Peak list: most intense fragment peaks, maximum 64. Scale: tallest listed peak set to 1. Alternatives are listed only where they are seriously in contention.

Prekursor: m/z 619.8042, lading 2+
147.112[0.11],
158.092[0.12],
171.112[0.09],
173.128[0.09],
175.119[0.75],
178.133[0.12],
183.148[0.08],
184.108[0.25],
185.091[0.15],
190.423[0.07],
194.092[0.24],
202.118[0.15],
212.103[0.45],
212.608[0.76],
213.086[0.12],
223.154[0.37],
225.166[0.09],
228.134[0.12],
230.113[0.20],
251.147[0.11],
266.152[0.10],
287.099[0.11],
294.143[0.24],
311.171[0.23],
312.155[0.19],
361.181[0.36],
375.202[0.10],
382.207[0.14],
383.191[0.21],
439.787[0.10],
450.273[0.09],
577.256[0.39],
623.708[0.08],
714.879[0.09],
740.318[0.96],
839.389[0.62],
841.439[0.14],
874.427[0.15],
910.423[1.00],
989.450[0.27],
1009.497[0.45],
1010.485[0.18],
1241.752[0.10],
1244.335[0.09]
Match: QTVAVYSEADR
Est. probability: 0.99
PTMs: none | Formula: C52H83N15O20 | Theoretical neutral mass: 1237.5939 Da | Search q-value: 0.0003 | Source protein: Methylcrotonoyl-CoA carboxylase subunit alpha, mitochondrial (MCCC1, Q96RQ3) | Protein positions: 74-84 | Taxon: Homo sapiens | Observed mass: 1237.594 Da | Peptide ends: one end was not made by the enzyme | Residues the ladder does not order: Q1-T2, S7-E8, A9-D10
Identified fragments: 158.092 [y1-NH3] | 171.112 [internal-VA] | 175.119 [y1] | 202.118 [a2] | 212.103 [b2-H2O] | 213.086 [b2-NH3] | 230.113 [b2] | 311.171 [b3-H2O] | 312.155 [b3-NH3] | 361.181 [y3] | 382.207 [b4-H2O] | 383.191 [b4-NH3] | 577.256 [y5] | 740.318 [y6] | 839.389 [y7] | 910.423 [y8] | 1009.497 [y9]

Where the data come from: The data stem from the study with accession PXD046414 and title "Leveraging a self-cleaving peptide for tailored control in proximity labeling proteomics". The sample was prepared from Homo sapiens. The digest was prepared with trypsin. The instrument used was Q Exactive HF. Charge deconvolution was applied to those fragments whose charge was readable.